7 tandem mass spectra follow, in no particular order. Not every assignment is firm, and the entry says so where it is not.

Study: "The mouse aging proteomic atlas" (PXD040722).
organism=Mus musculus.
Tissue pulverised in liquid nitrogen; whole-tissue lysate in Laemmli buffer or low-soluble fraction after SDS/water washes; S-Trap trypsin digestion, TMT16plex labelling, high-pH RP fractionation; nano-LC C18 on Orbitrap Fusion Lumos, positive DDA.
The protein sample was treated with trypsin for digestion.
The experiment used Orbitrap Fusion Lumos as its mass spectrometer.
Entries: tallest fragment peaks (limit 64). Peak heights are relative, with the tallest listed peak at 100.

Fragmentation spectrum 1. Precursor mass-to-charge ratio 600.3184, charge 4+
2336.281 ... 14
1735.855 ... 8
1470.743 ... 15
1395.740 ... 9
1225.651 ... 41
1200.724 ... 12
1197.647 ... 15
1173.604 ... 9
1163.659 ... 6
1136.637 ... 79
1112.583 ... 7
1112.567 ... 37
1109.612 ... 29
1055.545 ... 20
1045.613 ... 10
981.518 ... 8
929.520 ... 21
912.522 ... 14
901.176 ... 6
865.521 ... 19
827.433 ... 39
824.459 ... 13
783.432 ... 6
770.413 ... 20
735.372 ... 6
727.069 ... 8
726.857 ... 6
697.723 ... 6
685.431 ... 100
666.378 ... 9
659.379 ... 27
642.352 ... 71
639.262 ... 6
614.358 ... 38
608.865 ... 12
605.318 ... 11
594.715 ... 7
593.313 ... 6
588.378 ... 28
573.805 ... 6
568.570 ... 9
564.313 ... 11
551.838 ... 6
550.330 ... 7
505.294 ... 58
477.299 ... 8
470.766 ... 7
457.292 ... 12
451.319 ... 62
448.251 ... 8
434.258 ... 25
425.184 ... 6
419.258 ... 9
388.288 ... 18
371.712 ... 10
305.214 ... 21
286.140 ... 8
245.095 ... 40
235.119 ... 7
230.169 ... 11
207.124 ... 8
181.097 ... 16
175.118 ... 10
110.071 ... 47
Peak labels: y(1) = 451.319; y(2) = 588.378; y(3) = 685.431; y(5) = 929.520; y(7) = 1173.604; b(1) = 434.258; b(2) = 505.294; b(3) = 642.352; b(4) = 770.413; b(5) = 827.433; b(6)++ = 470.766; b(7) = 1055.545; b(8) = 1112.567; b(9) = 1225.651; b(11)++ = 735.372; y(5)-CH4SO = 865.521; y(7)-CH4SO = 1109.612; b(11)-NH3++ = 726.857; a(2) = 477.299; a(3) = 614.358; a(9) = 1197.647; int PH-CO = 207.124; int PH = 235.119; int PM[Oxidation] = 245.095; int GLD = 286.140; Imm-H = 110.071; intact tag = 305.214
Peptide matches:
- [TMTpro]-EAHQGLDGLPM[Oxidation]PM[Oxidation]PHK[TMTpro], near certain, 99%
Mods: a TMTpro tag on the N-terminus, oxidation on M11, oxidation on M13 and a TMTpro tag on K16 | Calculated mass: 2397.2430 Da | Cleavages seen: 13 of 15

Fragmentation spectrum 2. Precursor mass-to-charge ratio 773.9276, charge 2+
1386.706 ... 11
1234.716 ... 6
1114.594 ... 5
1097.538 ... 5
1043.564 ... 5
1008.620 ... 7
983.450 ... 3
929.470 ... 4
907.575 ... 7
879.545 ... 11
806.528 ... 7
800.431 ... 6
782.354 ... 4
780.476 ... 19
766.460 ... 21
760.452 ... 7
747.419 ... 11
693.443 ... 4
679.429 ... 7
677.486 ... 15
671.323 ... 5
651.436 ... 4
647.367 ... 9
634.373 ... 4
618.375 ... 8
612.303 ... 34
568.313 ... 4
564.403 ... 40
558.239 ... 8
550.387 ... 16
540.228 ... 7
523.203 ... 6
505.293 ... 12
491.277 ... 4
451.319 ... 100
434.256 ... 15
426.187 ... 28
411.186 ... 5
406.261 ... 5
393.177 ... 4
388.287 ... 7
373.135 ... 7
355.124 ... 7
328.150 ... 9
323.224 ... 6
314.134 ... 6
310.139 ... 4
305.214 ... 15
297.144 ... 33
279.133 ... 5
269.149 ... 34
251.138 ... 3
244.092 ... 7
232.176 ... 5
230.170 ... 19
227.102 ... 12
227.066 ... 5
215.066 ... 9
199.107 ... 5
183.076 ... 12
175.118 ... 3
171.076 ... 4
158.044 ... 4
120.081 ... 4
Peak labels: y(1) = 451.319; y(2) = 564.403; y(3) = 651.436; y(4) = 800.431; y(5) = 929.470; b(1) = 434.256; b(2) = 505.293; b(3) = 618.375; b(4) = 747.419; b(6) = 983.450; a(1) = 406.261; intact tag = 305.214
Peptide matches:
- [+304.2071]-EALEC[+45.9877]SLK[+304.2071], very likely, 90%

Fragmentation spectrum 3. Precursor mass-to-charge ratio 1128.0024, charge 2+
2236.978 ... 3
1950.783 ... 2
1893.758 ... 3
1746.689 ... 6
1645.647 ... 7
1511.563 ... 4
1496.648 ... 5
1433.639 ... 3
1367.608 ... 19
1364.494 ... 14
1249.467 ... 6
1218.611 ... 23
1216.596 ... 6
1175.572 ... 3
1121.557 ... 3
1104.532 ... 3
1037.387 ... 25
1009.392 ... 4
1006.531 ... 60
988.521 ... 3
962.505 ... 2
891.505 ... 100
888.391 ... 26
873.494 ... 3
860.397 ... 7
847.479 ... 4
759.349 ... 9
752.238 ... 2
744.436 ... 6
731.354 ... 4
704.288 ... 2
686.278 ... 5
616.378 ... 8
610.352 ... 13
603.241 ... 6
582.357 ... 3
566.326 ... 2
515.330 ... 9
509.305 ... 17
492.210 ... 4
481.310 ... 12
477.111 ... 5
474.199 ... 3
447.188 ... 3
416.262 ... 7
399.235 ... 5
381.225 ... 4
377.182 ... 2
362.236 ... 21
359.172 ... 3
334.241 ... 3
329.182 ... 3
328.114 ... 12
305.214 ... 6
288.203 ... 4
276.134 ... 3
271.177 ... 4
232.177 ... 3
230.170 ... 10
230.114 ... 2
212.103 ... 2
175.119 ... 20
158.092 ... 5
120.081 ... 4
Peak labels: y(1) = 175.119; y(2) = 288.203; y(3) = 416.262; y(4) = 515.330; y(5) = 616.378; y(6) = 744.436; y(7) = 891.505; y(8) = 1006.531; y(9) = 1121.557; y(10) = 1218.611; y(11) = 1367.608; y(12) = 1496.648; y(13) = 1645.647; y(14) = 1746.689; y(15) = 1893.758; b(1) = 362.236; b(2) = 509.305; b(3) = 610.352; b(4) = 759.349; b(5) = 888.391; b(6) = 1037.387; b(8) = 1249.467; b(9) = 1364.494; b(10) = 1511.563; y(1)-NH3 = 158.092; y(2)-NH3 = 271.177; y(3)-NH3 = 399.235; y(7)-H2O = 873.494; y(8)-H2O = 988.521; y(9)-NH3 = 1104.532; b(14)-NH3 = 1950.783; a(1) = 334.241; a(2) = 481.310; a(3) = 582.357; a(4) = 731.354; a(5) = 860.397; a(6) = 1009.392; int QT-H2O = 212.103; int QT = 230.114; int FQ = 276.134; int PDD = 328.114; int QTV = 329.182; int FQT-H2O = 359.172; int FQT = 377.182; int C[+45.9877]PDD = 477.111; int DFQT = 492.210; int PDDFQ = 603.241; int PDDFQT = 704.288; Imm-F = 120.081; intact tag = 305.214
Peptide matches:
- [+304.2071]-GFTC[+45.9877]EC[+45.9877]PDDFQTVQLR, very likely, 90%

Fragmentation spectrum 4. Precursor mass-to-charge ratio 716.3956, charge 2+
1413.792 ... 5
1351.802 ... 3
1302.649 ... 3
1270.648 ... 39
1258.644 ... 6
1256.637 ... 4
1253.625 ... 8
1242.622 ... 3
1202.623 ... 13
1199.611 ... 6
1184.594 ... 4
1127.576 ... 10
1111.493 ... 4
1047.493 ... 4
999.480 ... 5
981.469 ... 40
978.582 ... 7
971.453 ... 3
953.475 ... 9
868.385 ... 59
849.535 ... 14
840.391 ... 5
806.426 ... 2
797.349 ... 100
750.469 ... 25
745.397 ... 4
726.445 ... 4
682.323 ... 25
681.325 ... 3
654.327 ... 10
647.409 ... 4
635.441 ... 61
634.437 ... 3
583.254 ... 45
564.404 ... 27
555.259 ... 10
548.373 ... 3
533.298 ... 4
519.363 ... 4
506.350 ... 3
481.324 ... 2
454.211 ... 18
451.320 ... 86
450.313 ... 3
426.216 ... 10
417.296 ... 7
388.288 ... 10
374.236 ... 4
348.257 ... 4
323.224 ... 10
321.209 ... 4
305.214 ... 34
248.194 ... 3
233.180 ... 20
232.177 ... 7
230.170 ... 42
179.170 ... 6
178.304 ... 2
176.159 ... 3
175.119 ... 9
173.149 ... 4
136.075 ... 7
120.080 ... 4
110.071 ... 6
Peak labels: y(1) = 451.320; y(2) = 564.404; y(3) = 635.441; y(4) = 750.469; y(6) = 978.582; b(1) = 454.211; b(3) = 682.323; b(4) = 797.349; b(5) = 868.385; b(6) = 981.469; a(1) = 426.216; a(3) = 654.327; a(5) = 840.391; a(6) = 953.475; intact tag = 305.214
Peptide matches:
- [+304.2071]-C[+45.9877]LDDAIK[+304.2071], likely, 70%
- [+304.2071]-C[+45.9877]LDDIAK[+304.2071], long shot, 5%

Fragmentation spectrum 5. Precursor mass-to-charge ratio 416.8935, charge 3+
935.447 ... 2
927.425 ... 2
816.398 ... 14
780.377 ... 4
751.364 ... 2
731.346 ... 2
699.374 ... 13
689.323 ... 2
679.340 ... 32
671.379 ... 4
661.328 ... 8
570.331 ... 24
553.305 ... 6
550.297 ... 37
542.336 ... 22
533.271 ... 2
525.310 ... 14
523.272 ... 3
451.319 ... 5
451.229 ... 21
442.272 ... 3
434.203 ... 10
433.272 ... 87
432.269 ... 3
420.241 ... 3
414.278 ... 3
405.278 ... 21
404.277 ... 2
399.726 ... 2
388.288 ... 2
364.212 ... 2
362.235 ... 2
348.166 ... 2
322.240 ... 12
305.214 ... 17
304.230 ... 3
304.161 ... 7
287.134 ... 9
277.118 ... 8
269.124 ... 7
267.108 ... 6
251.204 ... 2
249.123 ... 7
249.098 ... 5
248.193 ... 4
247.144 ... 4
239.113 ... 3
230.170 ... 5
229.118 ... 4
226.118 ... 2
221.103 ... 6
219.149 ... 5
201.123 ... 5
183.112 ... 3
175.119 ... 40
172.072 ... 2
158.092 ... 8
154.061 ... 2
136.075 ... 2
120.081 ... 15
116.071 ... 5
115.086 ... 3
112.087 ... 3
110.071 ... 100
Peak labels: y(1) = 175.119; y(2) = 304.161; y(3) = 451.229; y(3)++ = 226.118; y(4) = 550.297; y(5) = 679.340; y(6) = 816.398; b(1) = 433.272; b(2) = 570.331; b(3) = 699.374; b(4)++ = 399.726; y(1)-NH3 = 158.092; y(2)-NH3 = 287.134; y(3)-NH3 = 434.203; y(4)-NH3 = 533.271; y(5)-H2O = 661.328; b(2)-NH3 = 553.305; a(1) = 405.278; a(2) = 542.336; a(3) = 671.379; int EV-CO = 201.123; int VF-CO = 219.149; int EV = 229.118; int HE-CO = 239.113; int VF = 247.144; int HE-H2O = 249.098; int FE-CO = 249.123; int HE = 267.108; int FE = 277.118; Imm-H = 110.071; Imm-R-NH3 = 112.087; Imm-F = 120.081; intact tag = 305.214
Peptide matches:
- [TMTpro]-QHEVFER, near certain, 99%
Mods: a TMTpro tag on the N-terminus | Calculated mass: 1247.6583 Da | Cleavages seen: 6 of 6

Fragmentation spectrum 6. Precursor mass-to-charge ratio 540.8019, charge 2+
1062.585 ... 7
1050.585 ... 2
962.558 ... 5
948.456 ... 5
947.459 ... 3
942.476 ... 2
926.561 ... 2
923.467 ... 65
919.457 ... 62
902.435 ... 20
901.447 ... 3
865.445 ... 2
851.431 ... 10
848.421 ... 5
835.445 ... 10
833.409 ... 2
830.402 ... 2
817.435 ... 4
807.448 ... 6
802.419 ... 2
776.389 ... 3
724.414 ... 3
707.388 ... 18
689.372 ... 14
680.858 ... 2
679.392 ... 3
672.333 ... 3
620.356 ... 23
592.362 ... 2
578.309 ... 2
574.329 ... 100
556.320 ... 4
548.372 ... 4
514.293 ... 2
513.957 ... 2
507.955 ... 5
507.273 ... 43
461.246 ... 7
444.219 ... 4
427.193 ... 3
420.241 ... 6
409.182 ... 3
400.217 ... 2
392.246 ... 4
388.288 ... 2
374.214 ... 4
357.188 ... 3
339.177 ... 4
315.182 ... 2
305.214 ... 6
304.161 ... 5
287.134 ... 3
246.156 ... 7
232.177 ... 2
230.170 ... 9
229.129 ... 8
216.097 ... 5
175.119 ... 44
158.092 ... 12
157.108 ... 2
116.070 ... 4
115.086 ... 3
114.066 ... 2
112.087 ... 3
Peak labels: y(1) = 175.119; y(2) = 246.156; y(3) = 374.214; y(4) = 461.246; y(5) = 574.329; b(1) = 392.246; b(2) = 507.273; b(3) = 620.356; b(4) = 707.388; b(5) = 835.445; y(1)-H2O = 157.108; y(1)-NH3 = 158.092; y(2)-NH3 = 229.129; y(3)-NH3 = 357.188; y(4)-NH3 = 444.219; y(5)-H2O = 556.320; y(6)-NH3 = 672.333; b(4)-H2O = 689.372; b(5)-H2O = 817.435; a(3) = 592.362; a(4) = 679.392; a(5) = 807.448; int SQ = 216.097; int SQA = 287.134; int LSQA = 400.217; Imm-R-NH3 = 112.087; intact tag = 305.214
Peptide matches:
- [TMTpro]-SDLSQAR, near certain, 99%
Mods: a TMTpro tag on the N-terminus | Calculated mass: 1079.5896 Da | Cleavages seen: 6 of 6

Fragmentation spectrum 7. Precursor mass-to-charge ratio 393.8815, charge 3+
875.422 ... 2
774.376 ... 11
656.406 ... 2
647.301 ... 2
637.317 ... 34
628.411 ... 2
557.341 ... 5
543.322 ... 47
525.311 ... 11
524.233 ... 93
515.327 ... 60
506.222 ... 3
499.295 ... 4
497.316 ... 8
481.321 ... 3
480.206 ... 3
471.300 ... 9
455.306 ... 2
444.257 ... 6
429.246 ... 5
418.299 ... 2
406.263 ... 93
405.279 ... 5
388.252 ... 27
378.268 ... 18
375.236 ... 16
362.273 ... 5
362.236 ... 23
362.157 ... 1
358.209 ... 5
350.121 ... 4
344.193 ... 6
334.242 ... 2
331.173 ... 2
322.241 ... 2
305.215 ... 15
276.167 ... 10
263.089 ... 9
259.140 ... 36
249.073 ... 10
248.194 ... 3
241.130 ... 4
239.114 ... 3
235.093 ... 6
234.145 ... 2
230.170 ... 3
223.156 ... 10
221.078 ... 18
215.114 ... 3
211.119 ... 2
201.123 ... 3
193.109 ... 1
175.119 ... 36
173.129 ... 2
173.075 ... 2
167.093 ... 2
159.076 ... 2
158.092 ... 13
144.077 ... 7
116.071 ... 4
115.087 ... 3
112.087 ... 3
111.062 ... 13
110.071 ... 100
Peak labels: y(1) = 175.119; y(2) = 276.167; y(3) = 375.236; y(4) = 524.233; y(5) = 637.317; y(6) = 774.376; b(1) = 406.263; b(2) = 543.322; b(3) = 656.406; y(1)-NH3 = 158.092; y(2)-NH3 = 259.140; y(3)-NH3 = 358.209; y(4)-H2O = 506.222; b(2)-H2O = 525.311; a(1) = 378.268; a(2) = 515.327; a(3) = 628.411; int VT-CO = 173.129; int VT = 201.123; int C[+45.9877]V-CO = 221.078; int IC[+45.9877]-CO = 235.093; int C[+45.9877]V = 249.073; int IC[+45.9877] = 263.089; int C[+45.9877]VT = 350.121; int IC[+45.9877]V = 362.157; Imm-H = 110.071; Imm-R-NH3 = 112.087; intact tag = 305.215
Peptide matches:
- [+304.2071]-THIC[+45.9877]VTR, very likely, 90%